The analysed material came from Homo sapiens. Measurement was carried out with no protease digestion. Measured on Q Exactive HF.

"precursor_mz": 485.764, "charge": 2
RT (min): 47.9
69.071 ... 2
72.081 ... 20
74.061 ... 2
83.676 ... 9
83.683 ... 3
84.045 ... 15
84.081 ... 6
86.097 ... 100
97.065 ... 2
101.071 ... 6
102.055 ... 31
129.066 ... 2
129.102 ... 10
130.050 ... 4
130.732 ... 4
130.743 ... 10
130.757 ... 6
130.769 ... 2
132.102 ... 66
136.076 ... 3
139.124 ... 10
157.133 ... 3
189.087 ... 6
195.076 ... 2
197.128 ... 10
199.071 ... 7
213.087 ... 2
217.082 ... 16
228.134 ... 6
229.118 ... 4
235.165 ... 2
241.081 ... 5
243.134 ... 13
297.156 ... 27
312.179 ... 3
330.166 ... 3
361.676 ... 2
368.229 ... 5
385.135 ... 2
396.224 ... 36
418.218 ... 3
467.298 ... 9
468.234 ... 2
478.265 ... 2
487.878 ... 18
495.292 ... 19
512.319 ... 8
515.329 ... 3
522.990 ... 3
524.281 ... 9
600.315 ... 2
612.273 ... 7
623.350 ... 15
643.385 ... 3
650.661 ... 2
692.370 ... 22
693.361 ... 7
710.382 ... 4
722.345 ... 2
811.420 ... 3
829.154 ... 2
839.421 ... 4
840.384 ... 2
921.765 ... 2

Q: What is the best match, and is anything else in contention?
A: VPAQVQSEI
How sure: 0.99
Not ruled out: none in contention

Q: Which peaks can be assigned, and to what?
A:
m/z 132.102: y1+
m/z 197.128: b2+
m/z 396.224: b4+
m/z 495.292: b5+
m/z 623.350: b6+
m/z 710.382: b7+
m/z 839.421: b8+
m/z 243.134: y2-H2O+
m/z 330.166: y3-H2O+
m/z 478.265: b5-NH3+
m/z 692.370: b7-H2O+
m/z 693.361: b7-NH3+
m/z 368.229: a4+
m/z 467.298: a5+
m/z 189.087: int. SE-CO
m/z 199.071: int. SE-H2O
m/z 217.082: int. SE
m/z 228.134: int. QV
m/z 297.156: int. PAQ
m/z 524.281: int. PAQVQ
m/z 72.081: V immonium
m/z 84.045: E-H2O immonium
m/z 86.097: L/I immonium
m/z 101.071: Q immonium
m/z 102.055: E immonium